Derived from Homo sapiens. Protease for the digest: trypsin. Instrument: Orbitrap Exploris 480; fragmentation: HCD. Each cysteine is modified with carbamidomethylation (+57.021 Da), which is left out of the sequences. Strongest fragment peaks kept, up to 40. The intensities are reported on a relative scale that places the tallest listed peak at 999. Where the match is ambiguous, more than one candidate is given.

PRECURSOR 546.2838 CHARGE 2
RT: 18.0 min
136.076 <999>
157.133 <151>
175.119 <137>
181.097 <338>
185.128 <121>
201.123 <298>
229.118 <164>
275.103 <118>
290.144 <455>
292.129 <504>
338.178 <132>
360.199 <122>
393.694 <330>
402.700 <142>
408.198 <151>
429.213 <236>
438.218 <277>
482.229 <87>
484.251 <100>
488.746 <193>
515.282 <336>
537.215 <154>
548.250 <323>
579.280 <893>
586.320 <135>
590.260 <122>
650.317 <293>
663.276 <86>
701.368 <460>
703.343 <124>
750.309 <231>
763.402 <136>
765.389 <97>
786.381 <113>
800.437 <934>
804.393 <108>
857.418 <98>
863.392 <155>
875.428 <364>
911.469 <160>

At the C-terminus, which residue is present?
R = arginine.

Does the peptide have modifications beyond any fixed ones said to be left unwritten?
No reportable modification.

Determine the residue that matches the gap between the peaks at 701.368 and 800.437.
That is a gap of 99.069, so it matches valine (V) (residue mass 99.068).

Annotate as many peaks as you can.
y1 +R (175.119); y3 +GQ (360.199); y6 +NNL (701.368); y7 +V (800.437); b2 +YQ (292.129); y8-NH3 (911.469); b2-NH3 (275.103); Y immonium (136.076)

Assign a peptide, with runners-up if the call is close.
1. YQVNNLGQR (0.99)
Looks chimeric with: EVLSDPEM[Oxidation]R, 2+, precursor 546.26. Ions: b2 (229.118); y4 (548.250); y5 (663.276); y6 (750.309); y7 (863.392)